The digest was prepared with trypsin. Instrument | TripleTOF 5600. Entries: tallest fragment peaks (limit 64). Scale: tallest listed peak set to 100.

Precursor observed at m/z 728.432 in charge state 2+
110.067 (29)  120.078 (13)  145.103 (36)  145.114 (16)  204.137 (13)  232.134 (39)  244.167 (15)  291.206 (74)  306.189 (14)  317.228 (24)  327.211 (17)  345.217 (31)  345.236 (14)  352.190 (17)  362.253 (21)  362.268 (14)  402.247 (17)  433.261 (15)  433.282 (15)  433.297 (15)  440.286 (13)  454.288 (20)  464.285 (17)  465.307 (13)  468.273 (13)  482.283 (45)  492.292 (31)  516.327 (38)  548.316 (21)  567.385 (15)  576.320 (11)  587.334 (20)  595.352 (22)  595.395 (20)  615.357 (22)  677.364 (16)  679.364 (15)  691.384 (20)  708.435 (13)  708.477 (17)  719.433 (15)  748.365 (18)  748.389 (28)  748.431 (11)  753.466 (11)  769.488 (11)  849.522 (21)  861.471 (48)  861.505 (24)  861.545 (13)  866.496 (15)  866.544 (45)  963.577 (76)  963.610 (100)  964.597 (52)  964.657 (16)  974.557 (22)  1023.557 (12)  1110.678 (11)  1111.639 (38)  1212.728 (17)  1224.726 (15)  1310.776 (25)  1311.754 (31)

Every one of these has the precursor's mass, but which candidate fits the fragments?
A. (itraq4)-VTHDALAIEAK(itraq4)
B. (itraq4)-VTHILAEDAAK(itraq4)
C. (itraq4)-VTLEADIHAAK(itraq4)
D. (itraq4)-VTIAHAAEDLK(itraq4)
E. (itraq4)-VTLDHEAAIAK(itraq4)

Selected: B, (itraq4)-VTHILAEDAAK(itraq4).

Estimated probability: 0.99
Peak annotations:
317.23,a2
327.21,b2-H2O
362.25,y2
433.28,y3
454.29,a3
482.28,b3
548.32,y4
677.36,y5
748.39,y6
861.47,y7
974.56,y8
1023.56,b8
1111.64,y9